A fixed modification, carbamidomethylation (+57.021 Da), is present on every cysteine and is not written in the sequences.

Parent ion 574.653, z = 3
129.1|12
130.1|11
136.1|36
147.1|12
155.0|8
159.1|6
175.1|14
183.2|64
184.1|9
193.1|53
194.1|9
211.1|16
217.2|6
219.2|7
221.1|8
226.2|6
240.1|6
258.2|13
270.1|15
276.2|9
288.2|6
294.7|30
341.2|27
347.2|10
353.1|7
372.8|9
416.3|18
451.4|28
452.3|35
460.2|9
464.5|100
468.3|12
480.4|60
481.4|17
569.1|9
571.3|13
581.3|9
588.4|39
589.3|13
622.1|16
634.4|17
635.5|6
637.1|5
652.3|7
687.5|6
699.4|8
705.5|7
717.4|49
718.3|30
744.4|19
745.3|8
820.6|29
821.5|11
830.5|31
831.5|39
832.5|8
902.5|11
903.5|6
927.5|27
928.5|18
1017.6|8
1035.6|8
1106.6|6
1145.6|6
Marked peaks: 175.1 = y1+ +R, 288.2 = y2+ +L, 451.4 = y3+ +Y, 226.2 = y3++, 588.4 = y4+ +H, 294.7 = y4++, 744.4 = y6+ +GV, 372.8 = y6++, 831.5 = y7+ +S, 416.3 = y7++, 902.5 = y8+ +A, 1145.6 = y11+ +GAD, 622.1 = y12++ +P, 270.1 = b2+ +RL, 480.4 = b4+ +PI, 634.4 = b6+ +PG, 705.5 = b7+ +A, 820.6 = b8+ +D, 1035.6 = b11+ +ASG, 571.3 = y4-NH3+, 129.1 = a1+, 1017.6 = y9+ or b11-H2O+, 569.1 = precursor-H2O+++, 136.1 = Imm-Y, 481.4 = b4+ iso1, 589.3 = y4+ iso1, 635.5 = b6+ iso1, 745.3 = y6+ iso1, 821.5 = b8+ iso1, 832.5 = y7+ iso1, 903.5 = y8+ iso1
Ranking:
  RLPIPGADASGVHYLR - 0.99
Cleavages seen: 13 of 15; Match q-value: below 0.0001; Protein's organism: Mycolicibacterium smegmatis; Precursor neutral mass: 1720.937 Da; Residues whose order the peaks leave open: R1-L2, P3-I4

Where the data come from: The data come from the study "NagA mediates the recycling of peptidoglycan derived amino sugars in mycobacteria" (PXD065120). The analysed material came from Mycolicibacterium smegmatis. Experimental condition: material: whole cells; medium: Middlebrook 7H9; time: mid-exponential phase (OD600 0.8); genotype: nagA deletion mutant. Digestion enzyme: trypsin. Spectra from Orbitrap Fusion. Low-resolution MS/MS; allow 0.5 m/z on fragment masses.